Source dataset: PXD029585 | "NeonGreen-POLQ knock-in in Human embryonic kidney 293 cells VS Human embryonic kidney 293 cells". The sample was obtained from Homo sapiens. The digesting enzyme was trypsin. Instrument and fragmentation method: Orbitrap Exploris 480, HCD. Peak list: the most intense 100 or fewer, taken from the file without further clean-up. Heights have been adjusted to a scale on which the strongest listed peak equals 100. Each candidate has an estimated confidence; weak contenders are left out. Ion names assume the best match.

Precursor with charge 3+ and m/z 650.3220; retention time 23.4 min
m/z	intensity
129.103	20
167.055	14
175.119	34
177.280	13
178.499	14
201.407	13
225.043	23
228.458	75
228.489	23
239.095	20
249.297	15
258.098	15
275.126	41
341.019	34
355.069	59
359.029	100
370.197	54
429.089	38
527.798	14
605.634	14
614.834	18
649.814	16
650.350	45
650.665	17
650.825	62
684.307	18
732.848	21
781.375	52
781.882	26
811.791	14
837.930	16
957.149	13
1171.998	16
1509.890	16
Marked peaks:
175.119,y1 +R
732.848,y13^2
781.375,y14^2 +P
837.930,y15^2 +L
275.126,b2 +HH
370.197,b3-H2O
781.882,y14^2 13C
Rank 1: HHLPPPGPPGEDYSHRR (confidence 90%)
PTMs: none
Elemental formula: C86H125N29O24
Explained intensity: 25%
Bond coverage: 4 of 16
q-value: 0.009
Protein's organism: Homo sapiens
Neutral mass: 1947.944 Da
Order taken from the database: P5-R16